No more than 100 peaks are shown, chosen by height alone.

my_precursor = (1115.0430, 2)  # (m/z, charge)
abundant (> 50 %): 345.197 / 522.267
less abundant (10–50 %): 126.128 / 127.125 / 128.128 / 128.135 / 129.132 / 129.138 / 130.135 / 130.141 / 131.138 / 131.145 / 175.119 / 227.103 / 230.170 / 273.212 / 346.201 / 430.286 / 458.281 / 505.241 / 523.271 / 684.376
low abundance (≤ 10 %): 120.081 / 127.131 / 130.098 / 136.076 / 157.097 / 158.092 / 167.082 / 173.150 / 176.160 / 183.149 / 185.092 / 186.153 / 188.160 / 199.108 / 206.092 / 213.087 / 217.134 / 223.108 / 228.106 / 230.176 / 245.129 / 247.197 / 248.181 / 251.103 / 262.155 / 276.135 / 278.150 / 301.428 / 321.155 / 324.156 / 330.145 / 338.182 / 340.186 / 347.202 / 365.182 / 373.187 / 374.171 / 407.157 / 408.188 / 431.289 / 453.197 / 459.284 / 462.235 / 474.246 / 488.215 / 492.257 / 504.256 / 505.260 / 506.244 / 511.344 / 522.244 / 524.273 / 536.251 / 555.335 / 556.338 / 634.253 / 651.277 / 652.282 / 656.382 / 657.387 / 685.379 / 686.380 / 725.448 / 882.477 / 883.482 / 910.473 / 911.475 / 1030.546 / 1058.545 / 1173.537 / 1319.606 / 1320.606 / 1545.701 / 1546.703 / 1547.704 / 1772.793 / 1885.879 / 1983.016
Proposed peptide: (tmt)-DLPEPEFPFQYDPSYR
Probability: 0.99
Backbone bonds with an ion: 8 of 15
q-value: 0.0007
Source protein: G-protein coupled receptor-associated sorting protein 2 (Gprasp2, Q8BUY8)
Organism: Mus musculus
Neutral mass: 2228.071 Da
Order taken from the database: P5-E6, F7-D12, P13-S14
Fragment assignments: 175.119 -> y1, 338.182 -> y2, 522.267 -> y4, 1319.606 -> y10, 1545.701 -> y12, 345.197 -> b1, 458.281 -> b2, 555.335 -> b3, 684.376 -> b4, 910.473 -> b6, 158.092 -> y1-NH3, 321.155 -> y2-NH3, 408.188 -> y3-NH3, 504.256 -> y4-H2O, 505.241 -> y4-NH3, 430.286 -> a2, 656.382 -> a4, 882.477 -> a6, 157.097 -> PS-CO internal, 167.082 -> PS-H2O internal, 185.092 -> PS internal, 199.108 -> PE-CO internal, 213.087 -> DP internal, 217.134 -> FP-CO internal, 223.108 -> SY-CO internal, 227.103 -> PE internal, 245.129 -> FP internal, 251.103 -> SY internal, 276.135 -> FQ internal, 324.156 -> PEP internal, 340.186 -> LPE internal, 373.187 -> PFQ internal, 374.171 -> PEF internal, 407.157 -> QYD internal, 453.197 -> PEPE internal, 536.251 -> PFQY internal, 651.277 -> PFQYD internal, 120.081 -> F immonium, 136.076 -> Y immonium, 230.170 -> cleaved tag, 126.128 -> tag reporter, 127.125 -> tag reporter, 127.131 -> tag reporter, 128.128 -> tag reporter, 128.135 -> tag reporter, 129.132 -> tag reporter, 129.138 -> tag reporter, 130.135 -> tag reporter, 130.141 -> tag reporter, 131.138 -> tag reporter, 131.145 -> tag reporter, 228.106 -> PE internal 13C, 346.201 -> b1 13C, 347.202 -> b1 13C2, 431.289 -> a2 13C, 459.284 -> b2 13C, 505.260 -> y4-H2O 13C, 506.244 -> y4-NH3 13C, 523.271 -> y4 13C, 524.273 -> y4 13C2, 556.338 -> b3 13C, 652.282 -> PFQYD internal 13C, 657.387 -> a4 13C, 685.379 -> b4 13C, 686.380 -> b4 13C2, 883.482 -> a6 13C, 911.475 -> b6 13C, 1320.606 -> y10 13C

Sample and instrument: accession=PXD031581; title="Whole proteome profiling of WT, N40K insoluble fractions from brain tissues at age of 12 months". The sample was obtained from Mus musculus. Insoluble proteome of hippocampus from 12-month-old wild-type and N40K transgenic mice (splicing-related Alzheimer's disease model) was profiled to find protein changes in insoluble fractions. Samples were TMT-multiplexed and fractionated by basic pH reverse-phase chromatography before LC-MS/MS. Conditions of this sample: run type: fraction series; material: hippocampus; time: 12 months of age; extract: RIPA-insoluble fraction (8 M urea, 2% SDS); tmt mix: wild type and N40K transgenic; fraction: 36. Protease used: trypsin. Spectra were acquired by HCD fragmentation; the instrument was Q Exactive HF.